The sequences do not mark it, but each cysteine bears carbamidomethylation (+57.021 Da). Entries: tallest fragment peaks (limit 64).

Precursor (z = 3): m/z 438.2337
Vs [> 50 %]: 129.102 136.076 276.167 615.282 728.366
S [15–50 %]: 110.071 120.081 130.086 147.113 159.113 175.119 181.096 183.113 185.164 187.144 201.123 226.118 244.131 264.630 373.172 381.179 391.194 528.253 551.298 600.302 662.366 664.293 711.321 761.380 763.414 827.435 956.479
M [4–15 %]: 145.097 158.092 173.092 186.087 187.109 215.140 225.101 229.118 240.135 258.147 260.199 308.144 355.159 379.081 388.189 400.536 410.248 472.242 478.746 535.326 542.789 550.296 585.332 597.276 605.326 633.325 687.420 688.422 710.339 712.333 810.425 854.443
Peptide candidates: {"IDKEVISHDTR": 0.99}
Mods: none
Precursor mass error: +0.8 ppm
Matched intensity: 48%
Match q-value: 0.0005
Species: Bos taurus
Precursor neutral mass: 1311.679 Da
Residues the ladder does not order: none
Peak identities: 110.07 is H immonium, 158.09 is y1-NH3, 175.12 is y1, 201.12 is a2, 229.12 is b2, 240.14 is KE-H2O internal, 244.13 is DK internal, 258.15 is KE internal, 264.63 is y4++, 276.17 is y2, 308.14 is y5++, 355.16 is DKE-H2O internal, 373.17 is DKE internal, 391.19 is y3, 400.54 is y10+++, 472.24 is DKEV internal, 478.75 is y8++, 528.25 is y4, 542.79 is y9++, 597.28 is y5-H2O, 600.30 is y10++, 615.28 is y5, 728.37 is y6, 827.44 is y7, 956.48 is y8

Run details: The sample is from Bos taurus. Conditions of this sample: strain: Holstein; material: rumen epithelium. The protease used was trypsin. The mass spectrometer used was Q Exactive HF, with HCD as the fragmentation method.